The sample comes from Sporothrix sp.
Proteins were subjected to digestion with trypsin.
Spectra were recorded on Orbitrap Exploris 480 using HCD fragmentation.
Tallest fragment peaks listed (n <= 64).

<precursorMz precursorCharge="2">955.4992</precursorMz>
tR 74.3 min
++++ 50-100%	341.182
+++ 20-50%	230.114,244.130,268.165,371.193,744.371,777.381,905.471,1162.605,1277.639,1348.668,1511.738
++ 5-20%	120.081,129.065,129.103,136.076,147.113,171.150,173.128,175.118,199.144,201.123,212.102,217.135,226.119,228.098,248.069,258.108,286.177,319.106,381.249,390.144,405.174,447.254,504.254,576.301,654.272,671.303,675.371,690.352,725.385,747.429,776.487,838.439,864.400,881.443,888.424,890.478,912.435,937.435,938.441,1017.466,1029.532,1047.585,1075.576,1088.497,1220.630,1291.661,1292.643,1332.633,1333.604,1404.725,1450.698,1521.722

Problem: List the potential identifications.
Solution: VVSIYADSGITEVTQATR, 0.99

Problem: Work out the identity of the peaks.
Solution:
y1 175.118
y5 576.301
y6 675.371
y8 905.471
y10 1075.576
y11 1162.605
y12 1277.639
y13 1348.668
y14 1511.738
b2 199.144
b3 286.177
b3-H2O 268.165
b4-H2O 381.249
a2 171.150
immonium Y 136.076

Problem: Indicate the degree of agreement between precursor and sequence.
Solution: Theory gives m/z 955.4969; the error is then +2.4 ppm.